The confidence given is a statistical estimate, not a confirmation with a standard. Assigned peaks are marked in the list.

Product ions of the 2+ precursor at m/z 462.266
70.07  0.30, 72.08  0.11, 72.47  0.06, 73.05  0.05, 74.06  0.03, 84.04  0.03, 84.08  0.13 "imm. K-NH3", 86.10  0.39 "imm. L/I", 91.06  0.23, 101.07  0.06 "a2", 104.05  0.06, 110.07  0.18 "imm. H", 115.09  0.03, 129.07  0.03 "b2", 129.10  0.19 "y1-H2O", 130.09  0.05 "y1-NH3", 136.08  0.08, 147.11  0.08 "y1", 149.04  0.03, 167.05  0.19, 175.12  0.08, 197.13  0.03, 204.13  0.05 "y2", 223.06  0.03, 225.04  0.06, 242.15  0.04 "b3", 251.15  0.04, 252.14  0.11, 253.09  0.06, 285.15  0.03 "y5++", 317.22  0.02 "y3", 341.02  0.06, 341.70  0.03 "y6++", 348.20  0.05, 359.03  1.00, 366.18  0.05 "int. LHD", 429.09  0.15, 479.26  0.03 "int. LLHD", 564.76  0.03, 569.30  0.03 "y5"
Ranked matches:
#1 GALLHDIGK, confident
Molecular formula: C41H70N12O12
Bonds covered: 6 of 8
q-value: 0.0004
From protein: Ribonuclease Y (rny, A0A0K2GHX4)
Residues: 377-385
Observed mass: 922.517 Da

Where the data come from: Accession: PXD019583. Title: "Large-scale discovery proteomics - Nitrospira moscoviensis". Sample species: Nitrospira moscoviensis. Peptides were produced with trypsin as the protease. Acquisition instrument: Q Exactive.